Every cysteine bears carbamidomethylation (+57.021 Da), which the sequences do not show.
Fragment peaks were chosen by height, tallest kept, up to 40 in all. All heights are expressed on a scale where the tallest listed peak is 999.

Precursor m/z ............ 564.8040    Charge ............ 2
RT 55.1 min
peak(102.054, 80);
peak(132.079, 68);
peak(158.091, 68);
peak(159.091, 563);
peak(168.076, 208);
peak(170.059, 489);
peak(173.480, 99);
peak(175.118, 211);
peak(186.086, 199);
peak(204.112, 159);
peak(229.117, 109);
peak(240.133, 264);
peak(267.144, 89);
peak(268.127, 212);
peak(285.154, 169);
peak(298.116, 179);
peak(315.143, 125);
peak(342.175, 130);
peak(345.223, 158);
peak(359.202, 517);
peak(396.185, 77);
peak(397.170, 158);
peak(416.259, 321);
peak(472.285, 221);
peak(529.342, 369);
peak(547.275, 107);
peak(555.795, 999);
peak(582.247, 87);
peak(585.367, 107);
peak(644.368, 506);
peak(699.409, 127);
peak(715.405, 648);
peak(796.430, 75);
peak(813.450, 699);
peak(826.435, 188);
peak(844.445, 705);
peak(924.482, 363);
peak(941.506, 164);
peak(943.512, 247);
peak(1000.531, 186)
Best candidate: QGVEADIAGLR
Confidence: 0.99
Not ruled out: none
Mods: none | Elemental formula: C47H81N15O17 | Calculated mass: 1127.5935 Da | Organism: Labeo rohita | Neutral mass: 1127.593 Da | Order not shown by the fragments: G9-L10
Ion assignments:
102.054	immonium E
158.091	a2
168.076	b2-H2O
175.118	y1
186.086	b2
229.117	internal VE
267.144	b3-H2O
268.127	b3-NH3
285.154	b3
345.223	y3
396.185	b4-H2O
397.170	b4-NH3
416.259	y4
529.342	y5
555.795	precursor-H2O(2+)
582.247	b6-H2O
644.368	y6
715.405	y7
826.435	y8-H2O
844.445	y8
943.512	y9
1000.531	y10
Probably mixed in: WQNNLLPSR (2+, m/z 564.30): b2 315.143, y3 359.202, y4 472.285, y5 585.367, y6 699.409, y7 813.450, y8 941.506

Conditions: In terms of species, the sample is from Labeo rohita. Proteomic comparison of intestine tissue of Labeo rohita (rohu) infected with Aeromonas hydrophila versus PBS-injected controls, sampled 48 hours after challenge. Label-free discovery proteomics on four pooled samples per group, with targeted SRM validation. Peptides were generated by digestion with trypsin. The instrument was Orbitrap Fusion, and the fragmentation method was HCD.